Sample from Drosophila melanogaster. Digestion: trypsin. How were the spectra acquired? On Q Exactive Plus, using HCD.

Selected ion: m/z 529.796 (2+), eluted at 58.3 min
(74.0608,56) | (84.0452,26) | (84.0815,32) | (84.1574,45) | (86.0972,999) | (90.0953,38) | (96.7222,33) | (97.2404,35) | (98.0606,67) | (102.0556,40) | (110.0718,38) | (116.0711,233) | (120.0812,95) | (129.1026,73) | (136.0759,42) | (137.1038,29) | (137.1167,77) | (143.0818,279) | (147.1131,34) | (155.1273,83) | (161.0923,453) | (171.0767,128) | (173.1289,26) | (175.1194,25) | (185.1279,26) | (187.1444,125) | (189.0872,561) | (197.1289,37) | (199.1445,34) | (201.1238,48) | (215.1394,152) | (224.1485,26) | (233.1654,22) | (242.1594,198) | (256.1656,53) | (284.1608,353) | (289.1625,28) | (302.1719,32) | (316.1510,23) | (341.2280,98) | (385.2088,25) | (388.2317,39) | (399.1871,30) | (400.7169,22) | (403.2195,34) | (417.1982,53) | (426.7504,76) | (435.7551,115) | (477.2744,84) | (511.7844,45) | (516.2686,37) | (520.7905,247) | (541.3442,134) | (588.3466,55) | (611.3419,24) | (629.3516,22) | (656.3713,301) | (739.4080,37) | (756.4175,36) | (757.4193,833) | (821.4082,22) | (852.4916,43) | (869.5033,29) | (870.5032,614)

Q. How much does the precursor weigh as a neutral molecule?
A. Using (m/z − 1.00728) × 2, the mass is 1057.577 Da.

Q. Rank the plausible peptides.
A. STLTDSLVSK(+8), 0.99

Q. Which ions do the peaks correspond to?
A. immonium T = 74.0608, immonium L/I = 86.0972, y1-H2O+ = 137.1167, y1+ = 155.1273, a2+ = 161.0923, b2-H2O+ = 171.0767, internal SL-CO = 173.1289, internal TL-CO = 187.1444, b2+ = 189.0872, internal TL-H2O = 197.1289, internal SL = 201.1238, internal TL = 215.1394, y2-H2O+ = 224.1485, y2+ = 242.1594, b3-H2O+ = 284.1608, b3+ = 302.1719, internal DSL = 316.1510, y3+ = 341.2280, b4-H2O+ = 385.2088, b4+ = 403.2195, internal LTDS = 417.1982, y8-H2O++ = 426.7504, y8++ = 435.7551, y9-H2O++ = 477.2744, p-H2O++ = 520.7905, y5+ = 541.3442, y6+ = 656.3713, y7-H2O+ = 739.4080, y7+ = 757.4193, y8-H2O+ = 852.4916, y8+ = 870.5032

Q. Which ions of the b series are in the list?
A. b2, b3 and b4.

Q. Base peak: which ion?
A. The ion observed at m/z 86.0972 is immonium L/I. It represents the immonium ion of leucine or isoleucine.

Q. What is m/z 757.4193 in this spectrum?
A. The peak at m/z 757.4193 is assigned to y7+, which represents the last 7 residues (TDSLVSK), charge 1+.